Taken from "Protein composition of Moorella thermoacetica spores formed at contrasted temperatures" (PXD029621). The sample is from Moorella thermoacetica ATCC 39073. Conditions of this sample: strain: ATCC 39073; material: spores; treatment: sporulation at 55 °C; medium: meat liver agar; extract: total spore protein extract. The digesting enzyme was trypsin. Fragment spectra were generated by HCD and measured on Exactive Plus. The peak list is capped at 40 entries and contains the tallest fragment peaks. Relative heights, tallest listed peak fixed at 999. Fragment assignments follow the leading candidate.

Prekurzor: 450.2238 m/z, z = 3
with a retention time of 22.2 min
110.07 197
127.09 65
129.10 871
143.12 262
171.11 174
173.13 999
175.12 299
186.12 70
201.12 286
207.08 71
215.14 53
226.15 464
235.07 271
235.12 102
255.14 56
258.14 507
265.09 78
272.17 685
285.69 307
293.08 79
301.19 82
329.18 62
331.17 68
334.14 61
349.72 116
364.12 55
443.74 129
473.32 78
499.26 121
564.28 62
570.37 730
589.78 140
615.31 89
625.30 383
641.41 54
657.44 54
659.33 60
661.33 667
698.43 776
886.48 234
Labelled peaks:
175.12 → y1 +R
272.17 → y2 +P
564.28 → y4 +YE
661.33 → y5 +P
331.17 → y5++
886.48 → y7 +PK
443.74 → y7++
589.78 → y9++ +M[+31.9898]E
625.30 → y10++ +A
171.11 → b2 +VA
334.14 → b3 +M[+31.9898]
255.14 → y2-NH3
499.26 → y8-H2O++
143.12 → a2
364.12 → int. AM[+31.9898]E
615.31 → int. PKPYE
Proposed peptide: VAM[+31.9898]EPKPYEPR
Match probability: 0.90
Next best: none
Chemical formula: C59H93N15O19S; Monoisotopic mass: 1347.6493 Da; Matched intensity: 35%; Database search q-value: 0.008; Residues whose order the peaks leave open: P5-K6, Y8-E9